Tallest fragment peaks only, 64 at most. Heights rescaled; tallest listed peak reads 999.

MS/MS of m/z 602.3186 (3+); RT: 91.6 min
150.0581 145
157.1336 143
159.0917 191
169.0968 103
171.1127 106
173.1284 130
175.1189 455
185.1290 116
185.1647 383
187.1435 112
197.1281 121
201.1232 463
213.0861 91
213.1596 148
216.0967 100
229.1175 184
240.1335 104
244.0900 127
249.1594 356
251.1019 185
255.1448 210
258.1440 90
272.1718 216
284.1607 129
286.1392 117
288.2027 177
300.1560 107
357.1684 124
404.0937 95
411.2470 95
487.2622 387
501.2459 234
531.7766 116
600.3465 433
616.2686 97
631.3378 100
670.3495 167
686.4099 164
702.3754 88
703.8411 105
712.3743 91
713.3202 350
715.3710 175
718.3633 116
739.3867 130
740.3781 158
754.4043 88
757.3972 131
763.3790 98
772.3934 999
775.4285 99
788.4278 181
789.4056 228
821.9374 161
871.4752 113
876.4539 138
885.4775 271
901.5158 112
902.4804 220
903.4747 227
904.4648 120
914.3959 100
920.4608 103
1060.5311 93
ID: QKGWSGLYIGDISQPR (almost certain, 99%)
Chemical formula: C81H125N23O24; Calculated monoisotopic mass: 1803.9268 Da; Share of listed intensity explained: 36%; Protein match: Murein endopeptidase (mepA, Q5LWS6); Residues: 97-112; Neutral mass: 1803.934 Da; Order not fixed by the main ion series: Q1-L7, S13-Q14
Labelled peaks: 175.1189 y(1), 272.1718 y(2), 487.2622 y(4), 600.3465 y(5), 715.3710 y(6), 772.3934 y(7), 885.4775 y(8), 757.3972 b(7), 920.4608 b(8), 255.1448 y(2)-NH3, 240.1335 b(2)-NH3, 739.3867 b(7)-H2O, 740.3781 b(7)-NH3, 258.1440 internal SGL, 286.1392 internal IGD, 159.0917 Imm-W

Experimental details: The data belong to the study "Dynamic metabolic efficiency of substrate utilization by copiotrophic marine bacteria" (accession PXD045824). Species in the dataset: Alteromonas macleodii and Ruegeria pomeroyi DSS-3. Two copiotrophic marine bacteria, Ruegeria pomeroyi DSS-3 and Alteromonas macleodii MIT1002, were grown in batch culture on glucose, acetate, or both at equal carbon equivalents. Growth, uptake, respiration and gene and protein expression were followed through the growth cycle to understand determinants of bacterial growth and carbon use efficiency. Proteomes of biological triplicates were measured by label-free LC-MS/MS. Experimental condition: strain: DSS-3; material: cells; medium: glucose + acetate. The peptides come from proteins digested with trypsin. Measurements were performed with Orbitrap Fusion as the instrument.